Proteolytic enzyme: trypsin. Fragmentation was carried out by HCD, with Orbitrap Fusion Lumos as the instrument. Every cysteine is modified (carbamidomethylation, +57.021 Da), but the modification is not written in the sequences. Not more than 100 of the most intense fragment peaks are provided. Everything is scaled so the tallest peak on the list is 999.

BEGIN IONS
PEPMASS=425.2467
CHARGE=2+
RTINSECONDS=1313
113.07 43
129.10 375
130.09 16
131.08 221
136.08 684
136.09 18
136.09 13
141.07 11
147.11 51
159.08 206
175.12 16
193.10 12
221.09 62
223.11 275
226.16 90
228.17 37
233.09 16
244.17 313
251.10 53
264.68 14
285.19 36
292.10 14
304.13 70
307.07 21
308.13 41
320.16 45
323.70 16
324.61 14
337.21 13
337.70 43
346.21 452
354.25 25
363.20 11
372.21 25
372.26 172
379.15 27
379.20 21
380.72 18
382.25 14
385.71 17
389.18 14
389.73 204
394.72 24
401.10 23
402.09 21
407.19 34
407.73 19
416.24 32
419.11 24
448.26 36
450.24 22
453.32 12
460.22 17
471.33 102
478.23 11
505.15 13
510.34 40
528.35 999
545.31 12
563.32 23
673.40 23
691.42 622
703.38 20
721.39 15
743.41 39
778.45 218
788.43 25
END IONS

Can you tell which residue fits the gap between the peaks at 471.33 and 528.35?
The peaks are 57.02 apart, matching glycine (G) with residue mass 57.02.

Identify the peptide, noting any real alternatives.
#1 ASYGVKPK [99%]

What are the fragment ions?
147.11 -> y1, 244.17 -> y2, 372.26 -> y3, 471.33 -> y4, 528.35 -> y5, 264.68 -> y5++, 691.42 -> y6, 346.21 -> y6++, 778.45 -> y7, 389.73 -> y7++, 159.08 -> b2, 478.23 -> b5, 703.38 -> b7, 129.10 -> y1-H2O, 130.09 -> y1-NH3, 226.16 -> y2-H2O, 354.25 -> y3-H2O, 453.32 -> y4-H2O, 337.70 -> y6-NH3++, 380.72 -> y7-H2O++, 141.07 -> b2-H2O, 304.13 -> b3-H2O, 460.22 -> b5-H2O, 131.08 -> a2, 450.24 -> a5, 416.24 -> precursor-H2O++, 193.10 -> int YG-CO, 221.09 -> int YG, 223.11 -> int SY-CO, 228.17 -> int VK, 233.09 -> int SY-H2O, 251.10 -> int SY, 285.19 -> int GVK, 308.13 -> int SYG, 320.16 -> int YGV, 382.25 -> int GVKP, 407.19 -> int SYGV, 448.26 -> int YGVK, 136.08 -> immonium Y